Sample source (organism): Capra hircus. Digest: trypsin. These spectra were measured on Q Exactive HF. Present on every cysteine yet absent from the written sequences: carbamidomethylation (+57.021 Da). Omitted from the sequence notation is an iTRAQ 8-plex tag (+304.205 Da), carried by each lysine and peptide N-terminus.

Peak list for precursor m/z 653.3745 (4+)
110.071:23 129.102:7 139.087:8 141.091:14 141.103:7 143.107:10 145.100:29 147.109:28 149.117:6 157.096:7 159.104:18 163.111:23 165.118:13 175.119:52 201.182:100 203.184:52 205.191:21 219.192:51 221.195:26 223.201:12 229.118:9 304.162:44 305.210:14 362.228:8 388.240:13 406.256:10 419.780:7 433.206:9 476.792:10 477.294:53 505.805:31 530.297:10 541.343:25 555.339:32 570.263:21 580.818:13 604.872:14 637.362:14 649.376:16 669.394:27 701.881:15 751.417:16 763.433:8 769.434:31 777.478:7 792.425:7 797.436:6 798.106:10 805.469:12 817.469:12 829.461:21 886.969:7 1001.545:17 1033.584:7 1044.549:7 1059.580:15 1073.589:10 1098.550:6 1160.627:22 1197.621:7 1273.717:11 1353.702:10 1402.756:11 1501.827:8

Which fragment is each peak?
y1+: 175.119
y2+: 304.162
y3+: 433.206
y4+: 570.263
y6+: 1059.580
y6++: 530.297
y7+: 1160.627
y7++: 580.818
y8+: 1273.717
y8++: 637.362
y9+: 1402.756
y9++: 701.881
y10+: 1501.827
y10++: 751.417
y12++: 829.461
y13++: 886.969
b1+: 406.256
b2++: 419.780
b3++: 477.294
b4++: 505.805
b5++: 555.339
b6++: 604.872
b7++: 669.394
y11-NH3++: 792.425
internal-GV-CO: 129.102
internal-GV: 157.096
internal-VE: 229.118
imm(H): 110.071
whole tag: 305.210

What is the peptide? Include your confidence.
TKDGVVEITGKHEER
Confidence: 99%
Also possible: none

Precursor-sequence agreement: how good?
The calculated m/z comes out at 653.3799, for an error of -8.3 ppm.

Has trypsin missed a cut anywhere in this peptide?
No cut occurred after K2 and K11, so the count is 2.

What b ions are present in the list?
b1, b2, b3, b4, b5, b6 and b7.